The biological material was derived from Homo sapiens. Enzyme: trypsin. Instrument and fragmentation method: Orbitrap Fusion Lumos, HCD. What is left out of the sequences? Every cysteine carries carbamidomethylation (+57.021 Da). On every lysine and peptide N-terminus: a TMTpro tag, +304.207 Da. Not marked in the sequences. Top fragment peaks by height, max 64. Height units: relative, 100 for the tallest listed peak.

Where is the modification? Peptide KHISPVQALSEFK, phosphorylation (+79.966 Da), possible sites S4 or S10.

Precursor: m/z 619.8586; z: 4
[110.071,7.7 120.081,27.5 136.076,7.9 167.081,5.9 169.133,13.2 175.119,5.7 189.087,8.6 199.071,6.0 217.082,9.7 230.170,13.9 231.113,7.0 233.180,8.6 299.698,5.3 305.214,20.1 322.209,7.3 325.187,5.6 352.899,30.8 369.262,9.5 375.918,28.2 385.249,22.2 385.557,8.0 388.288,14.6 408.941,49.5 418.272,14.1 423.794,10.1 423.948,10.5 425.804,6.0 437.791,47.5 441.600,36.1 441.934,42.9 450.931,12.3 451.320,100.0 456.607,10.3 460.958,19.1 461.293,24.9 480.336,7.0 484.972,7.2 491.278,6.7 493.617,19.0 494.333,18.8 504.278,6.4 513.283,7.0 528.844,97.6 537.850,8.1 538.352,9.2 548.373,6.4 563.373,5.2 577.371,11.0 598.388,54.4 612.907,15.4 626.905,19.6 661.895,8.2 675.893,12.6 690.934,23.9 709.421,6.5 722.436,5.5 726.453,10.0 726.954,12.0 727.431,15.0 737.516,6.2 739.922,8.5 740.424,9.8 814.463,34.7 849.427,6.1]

There is a fit between b7^3 at 493.617, b6^2 at 675.893 and y4 at 814.463 and S4, and none between b7^3 at 493.617, b6^2 at 675.893 and y4 at 814.463 and S10. The modified residue is S4: KHIS[Phospho]PVQALSEFK.

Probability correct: 0.99
Peak assignments:
H immonium: 110.071
F immonium: 120.081
SE-CO internal: 189.087
SE-H2O internal: 199.071
SE internal: 217.082
y2^2: 299.698
whole tag: 305.214
PVQ internal: 325.187
b1^2: 369.262
b4^3: 385.557
b2^2: 437.791
b6^3: 450.931
y1: 451.320
y6-NH3^2: 491.278
b7^3: 493.617
b3^2: 494.333
b4-H3PO4^2: 528.844
b5-H3PO4^2: 577.371
y2: 598.388
b6-H3PO4^2: 626.905
b6^2: 675.893
b7-H3PO4^2: 690.934
y3-H2O: 709.421
b8-H3PO4^2: 726.453
b8-H3PO4^2 13C: 726.954
y3: 727.431
b1: 737.516
b7^2: 739.922
b7^2 13C: 740.424
y4: 814.463